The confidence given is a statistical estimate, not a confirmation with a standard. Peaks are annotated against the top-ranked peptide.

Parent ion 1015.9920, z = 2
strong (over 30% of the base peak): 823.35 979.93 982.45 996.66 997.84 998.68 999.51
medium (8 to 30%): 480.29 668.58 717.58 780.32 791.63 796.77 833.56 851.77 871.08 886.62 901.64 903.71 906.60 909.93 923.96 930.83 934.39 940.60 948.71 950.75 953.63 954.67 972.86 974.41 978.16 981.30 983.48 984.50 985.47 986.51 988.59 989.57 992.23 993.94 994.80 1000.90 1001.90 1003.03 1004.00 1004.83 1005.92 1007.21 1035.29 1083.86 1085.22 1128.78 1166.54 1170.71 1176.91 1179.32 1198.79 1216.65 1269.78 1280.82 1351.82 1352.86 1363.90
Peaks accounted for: 668.58 [y6] | 796.77 [y7 +Q] | 909.93 [y8 +L] | 996.66 [y9 +S] | 1083.86 [y10 +S] | 1198.79 [y11 +D] | 1269.78 [y12 +A] | 833.56 [b8] | 948.71 [b9 +D] | 1363.90 [b13] | 1007.21 [precursor-H2O^2]
Peptide: VLTMTSEADSSLQSTFASR
Certainty: 0.90
Alternative assignments: nothing close
PTMs: none
Chemical formula: C84H139N23O33S
Monoisotopic mass: 2029.9626 Da
Precursor error: +3.4 ppm
Share of listed intensity explained: 16%
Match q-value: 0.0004
From protein: Glutamate decarboxylase (SELMODRAFT_444651, D8SBV2)
Taxon: Selaginella moellendorffii
Residues the ladder does not order: V1-E7, S14-R19

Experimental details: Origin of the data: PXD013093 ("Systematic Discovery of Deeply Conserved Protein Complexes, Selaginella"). The biological source of the sample is Selaginella moellendorffii. Recorded for this sample: run type: fraction series; material: green tissue; extract: native protein extract, size exclusion chromatography; fraction: SEC fraction 12. The protease used was trypsin. Which instrument? Orbitrap Fusion Lumos. The fragment scans are low resolution (about ±0.5 m/z).